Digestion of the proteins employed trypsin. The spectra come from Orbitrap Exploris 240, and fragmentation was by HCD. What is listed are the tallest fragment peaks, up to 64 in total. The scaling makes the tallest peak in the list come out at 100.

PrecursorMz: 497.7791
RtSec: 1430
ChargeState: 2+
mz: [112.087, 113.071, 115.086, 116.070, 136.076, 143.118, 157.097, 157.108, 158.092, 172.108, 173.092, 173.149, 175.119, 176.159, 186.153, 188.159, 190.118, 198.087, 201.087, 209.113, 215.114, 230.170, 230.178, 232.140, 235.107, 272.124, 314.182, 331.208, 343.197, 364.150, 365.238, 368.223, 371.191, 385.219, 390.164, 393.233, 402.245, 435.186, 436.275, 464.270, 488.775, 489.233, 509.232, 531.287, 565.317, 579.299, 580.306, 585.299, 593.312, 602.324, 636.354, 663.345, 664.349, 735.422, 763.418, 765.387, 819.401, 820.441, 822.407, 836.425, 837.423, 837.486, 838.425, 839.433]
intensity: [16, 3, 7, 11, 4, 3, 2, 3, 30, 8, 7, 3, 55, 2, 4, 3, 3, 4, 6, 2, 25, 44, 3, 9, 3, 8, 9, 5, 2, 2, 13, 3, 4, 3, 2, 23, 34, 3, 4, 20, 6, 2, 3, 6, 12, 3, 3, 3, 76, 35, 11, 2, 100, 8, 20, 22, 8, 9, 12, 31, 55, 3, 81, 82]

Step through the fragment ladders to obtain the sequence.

Charge 2+ and m/z 497.7791 put the neutral mass of the precursor at 993.544 Da.

y ions in order from the C-terminus, measured from water plus a proton (19.018):
y1 175.119: +156.101 = R
y2 232.140: +57.021 = G
y3 331.208: +99.068 = V
y4 402.245: +71.037 = A
y5 531.287: +129.042 = E
y6 602.324: +71.037 = A
From the last y ion to the whole peptide (MH+): 392.23 = Y with the terminal +229.16

Series: b; read from: N-terminus; start: a proton (1.007):
b1 393.233: +392.226 = Y with the terminal +229.16
b2 464.270: +71.037 = A
b3 593.312: +129.042 = E
b4 664.349: +71.037 = A
b5 763.418: +99.069 = V
b6 820.441: +57.023 = G
Remainder from the last b ion to MH+ minus water: 156.10 = R

The spectrum is assigned to (tmt)-YAEAVGR, calculated mass 993.545 Da.

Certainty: confident
What each peak is: b4 at 664.35; b3 at 593.31; y1 at 175.12; tag ion at 230.17; y6 at 602.32; y4 at 402.25; y1-NH3 at 158.09; y2-NH3 at 215.11; b1 at 393.23; b5 at 763.42; b2 at 464.27; imm. R-NH3 at 112.09; a1 at 365.24; a3 at 565.32; a4 at 636.35; y2 at 232.14; b6 at 820.44; y3-NH3 at 314.18; internal AEA at 272.12; a5 at 735.42; internal AE-CO at 173.09; y5 at 531.29; precursor-H2O^2 at 488.78; internal AE at 201.09; y3 at 331.21; a2 at 436.28; imm. Y at 136.08; internal AEAV at 371.19; y1-H2O at 157.11; y6-NH3 at 585.30; y4-NH3 at 385.22; internal VG at 157.10